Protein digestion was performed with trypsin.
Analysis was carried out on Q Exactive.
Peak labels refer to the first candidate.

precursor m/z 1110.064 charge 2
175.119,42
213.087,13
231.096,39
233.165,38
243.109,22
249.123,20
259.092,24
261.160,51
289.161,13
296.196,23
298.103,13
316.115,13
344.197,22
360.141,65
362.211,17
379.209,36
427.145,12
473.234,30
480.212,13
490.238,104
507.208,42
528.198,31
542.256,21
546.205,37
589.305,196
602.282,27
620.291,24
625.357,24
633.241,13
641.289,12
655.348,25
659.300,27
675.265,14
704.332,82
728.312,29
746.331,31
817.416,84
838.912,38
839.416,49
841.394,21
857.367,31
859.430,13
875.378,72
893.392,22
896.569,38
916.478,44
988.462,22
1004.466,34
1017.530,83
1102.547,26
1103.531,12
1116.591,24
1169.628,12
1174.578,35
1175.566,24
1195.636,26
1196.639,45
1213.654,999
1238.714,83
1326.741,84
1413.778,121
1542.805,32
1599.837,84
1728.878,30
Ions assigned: y1 (175.119) | internal TE-H2O (213.087) | internal TE (231.096) | a2 (233.165) | internal FT (249.123) | internal EE (259.092) | b2 (261.160) | y2 (289.161) | internal EEG-H2O (298.103) | internal EEG (316.115) | b3-H2O (344.197) | internal TEE (360.141) | b3 (362.211) | b4-H2O (473.234) | y4 (490.238) | internal FTEE (507.208) | y5 (589.305) | b5-H2O (602.282) | b5 (620.291) | internal PVTVLD (625.357) | b6-H2O (659.300) | y6 (704.332) | y7 (817.416) | b8-H2O (875.378) | b8 (893.392) | y8 (916.478) | b9-H2O (988.462) | y9 (1017.530) | b10 (1103.531) | y10 (1116.591) | y11-H2O (1195.636) | y11-NH3 (1196.639) | y11 (1213.654) | y12 (1326.741) | y13 (1413.778) | y14 (1542.805) | y15 (1599.837) | y16 (1728.878)
Proposed peptides: {"IFTEEGESIPVTVLDVSNNR": "near certain"}
Chemical formula: C96H155N25O35; Calculated mass: 2218.1117 Da; Intensity explained: 79%; Backbone bonds with an ion: 17 of 19; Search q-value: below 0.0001; Precursor neutral mass: 2218.113 Da; Residues the ladder does not order: I1-F2, S17-N18